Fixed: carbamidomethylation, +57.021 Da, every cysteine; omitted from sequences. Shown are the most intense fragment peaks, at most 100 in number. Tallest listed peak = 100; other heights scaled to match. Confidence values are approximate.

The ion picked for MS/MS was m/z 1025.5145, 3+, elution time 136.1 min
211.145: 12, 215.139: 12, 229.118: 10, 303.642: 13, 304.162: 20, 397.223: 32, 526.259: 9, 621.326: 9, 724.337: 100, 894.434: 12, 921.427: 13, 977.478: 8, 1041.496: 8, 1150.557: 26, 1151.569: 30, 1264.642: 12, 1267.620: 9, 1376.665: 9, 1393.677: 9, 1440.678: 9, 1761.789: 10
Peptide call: EIPIWIADYVLASYGTGAIM(+15.99)AVPAHDER (0.60)
Precursor neutral mass: 3073.522 Da
Identified fragments: 211.15 internal IP, 215.14 a2, 304.16 y2, 397.22 internal PIW, 724.34 y6, 894.43 y8, 977.48 y9-CH4SO, 1041.50 y9, 1440.68 y14, 1761.79 y17

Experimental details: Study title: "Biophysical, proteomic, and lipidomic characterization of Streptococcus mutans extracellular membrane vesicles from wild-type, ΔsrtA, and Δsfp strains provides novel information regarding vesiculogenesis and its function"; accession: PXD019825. Sampled organism(s): Streptococcus mutans serotype C. The sample: material: cytoplasmic membrane; medium: Terleckyj defined medium; genotype: srtA deletion. Proteolysis: trypsin. Spectrometer: Q Exactive HF.